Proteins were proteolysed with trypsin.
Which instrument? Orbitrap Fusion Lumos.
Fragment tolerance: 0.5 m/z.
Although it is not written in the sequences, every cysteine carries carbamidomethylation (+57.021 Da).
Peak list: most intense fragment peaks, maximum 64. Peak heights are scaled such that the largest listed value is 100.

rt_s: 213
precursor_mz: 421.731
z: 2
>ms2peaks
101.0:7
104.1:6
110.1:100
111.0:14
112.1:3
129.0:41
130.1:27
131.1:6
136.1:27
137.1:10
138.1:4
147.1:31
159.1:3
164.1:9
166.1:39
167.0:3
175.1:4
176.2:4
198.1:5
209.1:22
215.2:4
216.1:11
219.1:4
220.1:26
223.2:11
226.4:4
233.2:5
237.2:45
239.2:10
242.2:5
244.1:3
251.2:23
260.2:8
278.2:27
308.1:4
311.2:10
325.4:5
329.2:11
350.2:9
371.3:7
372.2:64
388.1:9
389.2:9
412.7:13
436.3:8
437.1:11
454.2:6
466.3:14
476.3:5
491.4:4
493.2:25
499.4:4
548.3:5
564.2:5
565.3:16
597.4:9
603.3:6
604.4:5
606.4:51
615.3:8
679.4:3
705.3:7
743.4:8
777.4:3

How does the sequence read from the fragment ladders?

Precursor: m/z 421.731; charge: 2+; neutral mass: 841.447 Da.

In the y series, reading runs from the C-terminus and begins at water plus a proton (19.018):
y1 147.1: +128.1 = K/Q
y2 278.2: +131.1 = M
y4 493.2: +215.0 = a gap that may be K/Q + S, or N + T (this step gives no order)
y5 606.4: +113.2 = L/I
y6 743.4: +137.0 = H
From: last y ion; to: whole peptide (MH+); difference: 99.1 = V

b-ion ladder, read starting at the N-terminus, from a single proton (1.007):
b2 237.2: +236.2 = a gap that may be H + V (this step gives no order)
b3 350.2: +113.0 = L/I
b5 565.3: +215.1 = a gap that may be K/Q + S, or N + T (this step gives no order)
From the final b ion to the whole peptide (MH+ minus water): 259.1 = a gap that may be C(+57.02) + V, or K/Q + M (this step gives no order)

Together the steps give VHL{215.1}M(K/Q), with each open stretch written as its mass. Leu and Ile weigh the same, so both are written L.

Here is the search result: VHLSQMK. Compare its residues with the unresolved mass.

The gap of 215.1 is SQ, calculated 215.091.
The whole peptide comes to 841.448 Da, against 841.447 measured.

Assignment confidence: 0.99
What each peak is:
y1: 147.1
y2: 278.2
y4: 493.2
y5: 606.4
y6: 743.4
y6²⁺: 372.2
b2: 237.2
b3: 350.2
b5: 565.3
y1-H2O: 129.0
y2-H2O: 260.2
y3-H2O: 388.1
y3-NH3: 389.2
y4-NH3: 476.3
b2-NH3: 220.1
b5-NH3: 548.3
b6-NH3: 679.4
a2: 209.1
p-H2O²⁺: 412.7
immonium M: 104.1
immonium H: 110.1